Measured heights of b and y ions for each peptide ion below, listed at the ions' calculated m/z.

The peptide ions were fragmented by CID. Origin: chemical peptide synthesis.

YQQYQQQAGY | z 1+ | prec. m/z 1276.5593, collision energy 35
- 420.188 = 12 b3
- 438.198 = 2 y4
- 566.257 = 11 y5
- 583.251 = 8 b4
- 694.315 = 26 y6
- 711.310 = 18 b5
- 839.368 = 35 b6
- 857.379 = 16 y7
- 967.427 = 62 b7
- 985.437 = 20 y8
- 1038.464 = 100 b8
- 1095.485 = 43 b9
- 1113.496 = 3 y9

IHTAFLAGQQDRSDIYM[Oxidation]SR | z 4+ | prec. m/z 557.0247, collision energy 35
- 175.119 = 1 y1
- 205.097 = 1 y3 2+
- 212.121 = 1 b4 2+
- 251.150 = 2 b2
- 262.151 = 5 y2
- 286.628 = 12 y4 2+
- 342.197 = 13 b6 2+
- 343.171 = 10 y5 2+
- 348.503 = 1 y8 3+
- 352.198 = 1 b3
- 377.716 = 39 b7 2+
- 386.845 = 1 y9 3+
- 400.684 = 1 y6 2+
- 406.227 = 26 b8 2+
- 409.186 = 13 y3
- 423.235 = 3 b4
- 429.531 = 7 y10 3+
- 446.902 = 4 b12 3+
- 470.256 = 16 b9 2+
- 472.217 = 11 y11 3+
- 475.913 = 4 b13 3+
- 491.225 = 54 y12 3+
- 514.255 = 15 b14 3+
- 514.904 = 75 y13 3+
- 522.251 = 7 y8 2+
- 534.285 = 31 b10 2+
- 551.950 = 2 b15 3+
- 552.598 = 2 y14 3+
- 570.303 = 17 b5
- 572.250 = 49 y4
- 579.764 = 26 y9 2+
- 591.799 = 5 b11 2+
- 606.304 = 3 b16 3+
- 625.300 = 1 y16 3+
- 643.793 = 62 y10 2+
- 655.316 = 8 b17 3+
- 658.983 = 5 y17 3+
- 669.849 = 4 b12 2+
- 683.388 = 30 b6
- 684.327 = 15 b18 3+
- 685.334 = 9 y5
- 704.669 = 3 y18 3+
- 707.823 = 40 y11 2+
- 713.365 = 1 b13 2+
- 736.333 = 100 y12 2+
- 754.425 = 27 b7
- 770.879 = 90 b14 2+
- 771.852 = 38 y13 2+
- 800.361 = 2 y6
- 811.446 = 5 b8
- 827.421 = 28 b15 2+
- 828.394 = 11 y14 2+
- 887.393 = 2 y7
- 939.505 = 2 b9
- 1043.494 = 1 y8

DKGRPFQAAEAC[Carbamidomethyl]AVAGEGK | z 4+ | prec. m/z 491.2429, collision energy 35
- 147.113 = 3 y1
- 153.089 = 1 b4 3+
- 167.092 = 1 y3 2+
- 185.440 = 2 b5 3+
- 204.134 = 3 y2
- 229.130 = 5 b4 2+
- 231.121 = 3 y5 2+
- 234.462 = 1 b6 3+
- 244.129 = 4 b2
- 277.149 = 2 b7 3+
- 280.656 = 10 y6 2+
- 301.151 = 1 b3
- 316.174 = 4 y7 2+
- 324.507 = 1 b9 3+
- 333.177 = 1 y3
- 351.190 = 1 b6 2+
- 367.521 = 3 b10 3+
- 390.198 = 37 y4
- 391.200 = 19 b11 3+
- 415.219 = 5 b7 2+
- 431.708 = 12 y9 2+
- 444.544 = 29 b12 3+
- 450.738 = 7 b8 2+
- 457.252 = 2 b4
- 461.235 = 67 y5
- 468.223 = 25 b13 3+
- 486.257 = 2 b9 2+
- 496.229 = 2 y10 2+
- 501.245 = 39 b14 3+
- 543.932 = 7 b16 3+
- 550.778 = 14 b10 2+
- 554.607 = 7 y16 3+
- 560.304 = 35 y6
- 567.266 = 11 y12 2+
- 573.614 = 14 y17 3+
- 586.296 = 26 b11 2+
- 605.953 = 15 b18 3+
- 616.312 = 8 y18 3+
- 631.296 = 20 y13 2+
- 631.341 = 20 y7
- 666.312 = 25 b12 2+
- 701.830 = 100 b13 2+
- 704.830 = 3 y14 2+
- 751.364 = 14 b14 2+
- 753.356 = 1 y15 2+
- 791.372 = 1 y8
- 815.394 = 3 b16 2+
- 829.432 = 1 b7
- 831.407 = 1 y16 2+
- 862.409 = 1 y9
- 900.469 = 1 b8
- 971.506 = 1 b9
- 1100.548 = 1 b10

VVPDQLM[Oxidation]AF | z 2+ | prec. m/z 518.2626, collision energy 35
- 166.086 = 57 y1
- 199.144 = 29 b2
- 237.123 = 57 y2
- 296.197 = 2 b3
- 384.159 = 43 y3
- 411.224 = 7 b4
- 497.243 = 70 y4
- 539.282 = 39 b5
- 625.301 = 5 y5
- 652.366 = 44 b6
- 740.328 = 8 y6
- 799.402 = 100 b7
- 837.381 = 70 y7
- 870.439 = 99 b8
- 936.450 = 2 y8

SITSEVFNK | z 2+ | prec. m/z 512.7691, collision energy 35
- 147.113 = 1 y1
- 201.123 = 24 b2
- 254.150 = 1 y4 2+
- 261.156 = 6 y2
- 302.171 = 8 b3
- 362.187 = 1 y6 2+
- 389.203 = 1 b4
- 408.224 = 11 y3
- 412.711 = 12 y7 2+
- 469.253 = 1 y8 2+
- 507.293 = 4 y4
- 518.246 = 1 b5
- 617.314 = 7 b6
- 636.335 = 6 y5
- 723.367 = 16 y6
- 764.383 = 3 b7
- 824.415 = 100 y7
- 878.425 = 3 b8
- 937.499 = 1 y8

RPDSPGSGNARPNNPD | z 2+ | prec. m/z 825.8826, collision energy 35
- 254.161 = 12 b2
- 345.140 = 1 y3
- 369.188 = 38 b3
- 456.220 = 6 b4
- 470.218 = 1 b10 2+
- 521.239 = 1 y10 2+
- 548.268 = 4 b11 2+
- 553.273 = 1 b5
- 556.236 = 4 y5
- 610.294 = 2 b6
- 653.816 = 6 b13 2+
- 697.326 = 7 b7
- 710.837 = 18 b14 2+
- 712.337 = 6 y6
- 747.832 = 1 y15 2+
- 759.364 = 13 b15 2+
- 783.374 = 2 y7
- 868.391 = 2 b9
- 897.417 = 1 y8
- 939.428 = 3 b10
- 954.439 = 2 y9
- 1041.471 = 2 y10
- 1095.529 = 4 b11
- 1098.492 = 9 y11
- 1195.545 = 15 y12
- 1282.577 = 100 y13
- 1306.625 = 1 b13
- 1397.604 = 24 y14
- 1494.657 = 3 y15

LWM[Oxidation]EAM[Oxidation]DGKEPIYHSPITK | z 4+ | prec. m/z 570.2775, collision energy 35
- 181.126 = 1 y3 2+
- 228.134 = 1 y6 3+
- 248.160 = 1 y2
- 273.168 = 1 y5 2+
- 282.489 = 1 y7 3+
- 300.171 = 7 b2
- 320.183 = 1 y8 3+
- 341.698 = 1 y6 2+
- 352.534 = 1 y9 3+
- 361.245 = 1 y3
- 395.549 = 1 y10 3+
- 423.229 = 2 y7 2+
- 438.247 = 1 y11 3+
- 447.206 = 1 b3
- 457.254 = 7 y12 3+
- 458.297 = 2 y4
- 479.771 = 1 y8 2+
- 528.298 = 6 y9 2+
- 544.608 = 1 y14 3+
- 545.329 = 4 y5
- 592.819 = 1 y10 2+
- 611.301 = 9 y16 3+
- 612.257 = 3 b10 2+
- 639.955 = 5 b16 3+
- 647.286 = 1 b5
- 660.784 = 100 b11 2+
- 677.650 = 1 b17 3+
- 682.388 = 2 y6
- 685.377 = 2 y12 2+
- 711.332 = 1 b18 3+
- 717.326 = 3 b12 2+
- 722.340 = 4 y18 3+
- 742.891 = 2 y13 2+
- 794.321 = 1 b6
- 798.857 = 1 b13 2+
- 816.409 = 1 y14 2+
- 845.452 = 2 y7
- 851.927 = 2 y15 2+
- 867.387 = 1 b14 2+
- 909.348 = 1 b7
- 958.536 = 1 y8
- 959.429 = 1 b16 2+
- 966.370 = 1 b8
- 1015.971 = 1 b17 2+
- 1055.588 = 1 y9
- 1066.495 = 1 b18 2+
- 1094.464 = 1 b9
- 1184.631 = 1 y10
- 1223.507 = 1 b10
- 1433.644 = 1 b12

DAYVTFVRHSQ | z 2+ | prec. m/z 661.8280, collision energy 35
- 187.071 = 1 b2
- 234.108 = 4 y2
- 350.135 = 32 b3
- 371.167 = 7 y3
- 387.206 = 2 y6 2+
- 437.730 = 12 y7 2+
- 449.203 = 9 b4
- 487.264 = 17 y8 2+
- 527.268 = 31 y4
- 545.277 = 10 b9 2+
- 550.251 = 8 b5
- 568.796 = 34 y9 2+
- 588.793 = 46 b10 2+
- 604.315 = 33 y10 2+
- 626.337 = 30 y5
- 697.319 = 4 b6
- 773.405 = 40 y6
- 796.388 = 4 b7
- 874.453 = 100 y7
- 952.489 = 19 b8
- 973.521 = 22 y8
- 1089.548 = 15 b9
- 1136.585 = 2 y9
- 1176.580 = 5 b10

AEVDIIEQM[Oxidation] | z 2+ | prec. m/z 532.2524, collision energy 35
- 166.053 = 8 y1
- 201.087 = 3 b2
- 294.112 = 19 y2
- 300.155 = 11 b3
- 415.182 = 8 b4
- 423.154 = 75 y3
- 536.238 = 3 y4
- 641.350 = 100 b6
- 649.323 = 5 y5
- 764.349 = 6 y6
- 770.393 = 12 b7
- 863.418 = 3 y7
- 898.452 = 7 b8
- 992.461 = 1 y8